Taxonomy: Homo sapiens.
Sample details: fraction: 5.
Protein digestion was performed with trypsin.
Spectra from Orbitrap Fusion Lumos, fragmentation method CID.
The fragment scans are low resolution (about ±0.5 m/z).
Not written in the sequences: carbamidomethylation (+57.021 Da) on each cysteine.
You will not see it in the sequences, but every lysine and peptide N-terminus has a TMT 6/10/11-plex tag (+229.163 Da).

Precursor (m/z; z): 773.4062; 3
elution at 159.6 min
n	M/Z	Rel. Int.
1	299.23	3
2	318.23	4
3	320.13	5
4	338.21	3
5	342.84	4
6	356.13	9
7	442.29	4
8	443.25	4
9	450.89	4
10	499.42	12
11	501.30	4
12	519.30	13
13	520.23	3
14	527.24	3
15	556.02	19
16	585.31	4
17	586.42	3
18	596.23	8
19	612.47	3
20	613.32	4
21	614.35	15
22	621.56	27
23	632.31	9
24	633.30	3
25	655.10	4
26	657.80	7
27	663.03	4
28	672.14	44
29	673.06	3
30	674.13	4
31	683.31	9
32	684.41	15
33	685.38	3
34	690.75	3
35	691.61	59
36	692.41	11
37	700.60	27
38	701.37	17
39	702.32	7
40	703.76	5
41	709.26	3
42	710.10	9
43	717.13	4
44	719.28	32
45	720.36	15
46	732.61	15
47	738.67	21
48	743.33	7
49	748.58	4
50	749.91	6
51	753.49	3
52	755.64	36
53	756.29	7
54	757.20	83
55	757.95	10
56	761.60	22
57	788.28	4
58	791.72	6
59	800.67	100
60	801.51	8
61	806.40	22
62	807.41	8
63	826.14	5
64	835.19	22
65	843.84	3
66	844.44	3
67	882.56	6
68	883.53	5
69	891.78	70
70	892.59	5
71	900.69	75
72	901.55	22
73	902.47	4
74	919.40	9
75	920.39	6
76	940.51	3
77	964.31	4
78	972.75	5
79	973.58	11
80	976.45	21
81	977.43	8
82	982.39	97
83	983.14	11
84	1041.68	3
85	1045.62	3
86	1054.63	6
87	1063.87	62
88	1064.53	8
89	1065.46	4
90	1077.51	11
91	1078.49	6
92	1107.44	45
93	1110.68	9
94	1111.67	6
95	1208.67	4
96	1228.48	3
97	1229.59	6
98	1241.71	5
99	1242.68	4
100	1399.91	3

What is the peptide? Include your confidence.
1. LLEVSEPLMTGISSLYYSS [0.99]

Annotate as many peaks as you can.
356.13 y3 +YSS, 519.30 y4 +Y, 632.31 y5 +L, 719.28 y6 +S, 806.40 y7 +S, 919.40 y8 +I, 976.45 y9 +G, 1077.51 y10 +T, 1208.67 y11 +M, 585.31 b3 +LLE, 684.41 b4 +V, 499.42 b7++ +SEP, 1110.68 b8 +L, 556.02 b8++, 1241.71 b9 +M, 621.56 b9++, 672.14 b10++ +T, 1399.91 b11 +G, 700.60 b11++, 757.20 b12++ +I, 800.67 b13++ +S, 900.69 b15++ +SL, 982.39 b16++ +Y, 1063.87 b17++ +Y, 1107.44 b18++ +S, 338.21 y3-H2O, 614.35 y5-H2O, 753.49 b5-H2O, 882.56 b6-H2O, 691.61 b11-H2O++, 835.19 b14-H2O++, 891.78 b15-H2O++, 520.23 y4 isotope, 633.30 y5 isotope, 685.38 b4 isotope, 720.36 y6 isotope, 807.41 y7 isotope, 920.39 y8 isotope, 977.43 y9 isotope, 1078.49 y10 isotope, 1111.67 b8 isotope, 1242.68 b9 isotope